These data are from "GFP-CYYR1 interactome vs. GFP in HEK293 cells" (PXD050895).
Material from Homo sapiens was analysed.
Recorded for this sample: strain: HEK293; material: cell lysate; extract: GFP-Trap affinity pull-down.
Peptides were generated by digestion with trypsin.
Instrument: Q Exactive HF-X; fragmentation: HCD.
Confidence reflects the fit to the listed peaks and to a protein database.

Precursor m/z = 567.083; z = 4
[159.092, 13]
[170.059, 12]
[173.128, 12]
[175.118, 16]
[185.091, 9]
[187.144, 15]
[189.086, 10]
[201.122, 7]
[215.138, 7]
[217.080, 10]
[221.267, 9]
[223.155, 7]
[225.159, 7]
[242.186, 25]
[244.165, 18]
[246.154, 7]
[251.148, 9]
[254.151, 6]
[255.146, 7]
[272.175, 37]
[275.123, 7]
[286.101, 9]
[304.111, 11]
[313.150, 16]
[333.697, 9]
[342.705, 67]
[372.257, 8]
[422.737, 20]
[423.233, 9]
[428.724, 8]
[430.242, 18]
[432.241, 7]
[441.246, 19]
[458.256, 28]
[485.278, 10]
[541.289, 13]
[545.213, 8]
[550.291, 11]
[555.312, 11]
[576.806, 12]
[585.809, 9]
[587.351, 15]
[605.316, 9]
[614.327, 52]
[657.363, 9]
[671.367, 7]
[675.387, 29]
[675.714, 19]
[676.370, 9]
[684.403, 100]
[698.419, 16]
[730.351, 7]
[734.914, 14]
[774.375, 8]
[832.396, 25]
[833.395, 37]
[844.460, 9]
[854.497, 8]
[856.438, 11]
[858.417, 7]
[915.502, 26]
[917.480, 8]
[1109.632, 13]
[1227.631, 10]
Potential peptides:
1. LKPPTLIHGQAPSAGLPSQKPK (0.90)
Elemental formula: C103H173N29O28 | Calculated monoisotopic mass: 2264.3005 Da | Share of listed intensity explained: 38% | Bond coverage: 9 of 21 | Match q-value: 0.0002 | From protein: Ran-binding protein 3 (RANBP3, Q9H6Z4) | Protein positions: 144-165 | Precursor neutral mass: 2264.303 Da
Fragment ions: 244.165: y2+, 372.257: y3+, 587.351: y5+, 684.403: y6+, 342.705: y6++, 854.497: y8+, 1109.632: y11+, 555.312: y11++, 915.502: y18++, 675.387: y20+++, 242.186: b2+, 734.914: b15++, 333.697: y6-H2O++, 225.159: b2-NH3+, 313.150: int(PSQ), 441.246: int(PSQK)